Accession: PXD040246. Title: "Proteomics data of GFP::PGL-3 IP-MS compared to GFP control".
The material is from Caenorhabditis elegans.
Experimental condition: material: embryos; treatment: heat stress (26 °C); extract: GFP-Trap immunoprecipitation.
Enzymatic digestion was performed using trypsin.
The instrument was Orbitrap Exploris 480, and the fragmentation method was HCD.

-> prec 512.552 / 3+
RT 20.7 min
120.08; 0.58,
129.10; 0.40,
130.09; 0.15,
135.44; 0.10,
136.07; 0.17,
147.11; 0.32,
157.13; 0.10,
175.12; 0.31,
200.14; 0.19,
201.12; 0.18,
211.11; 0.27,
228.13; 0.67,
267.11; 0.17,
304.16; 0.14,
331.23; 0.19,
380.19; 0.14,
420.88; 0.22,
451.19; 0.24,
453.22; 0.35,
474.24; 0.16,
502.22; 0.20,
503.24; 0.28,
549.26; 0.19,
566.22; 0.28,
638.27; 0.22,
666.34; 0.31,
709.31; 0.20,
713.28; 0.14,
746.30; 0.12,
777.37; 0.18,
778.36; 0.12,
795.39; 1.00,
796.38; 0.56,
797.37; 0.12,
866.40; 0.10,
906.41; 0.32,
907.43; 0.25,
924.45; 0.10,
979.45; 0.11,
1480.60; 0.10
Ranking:
* EHLEEANFDM[Oxidation]ER | 0.99
PTMs: oxidation on M10
Monoisotopic mass: 1534.6358 Da
Matched intensity: 26%
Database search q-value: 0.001
Peak assignments: 120.08 imm(F) | 175.12 y1+ | 267.11 b2+ | 304.16 y2+ | 380.19 b3+ | 451.19 y3+ | 502.22 y4-CH4SO+ | 566.22 y4+ | 638.27 b5+ | 709.31 b6+ | 713.28 y5+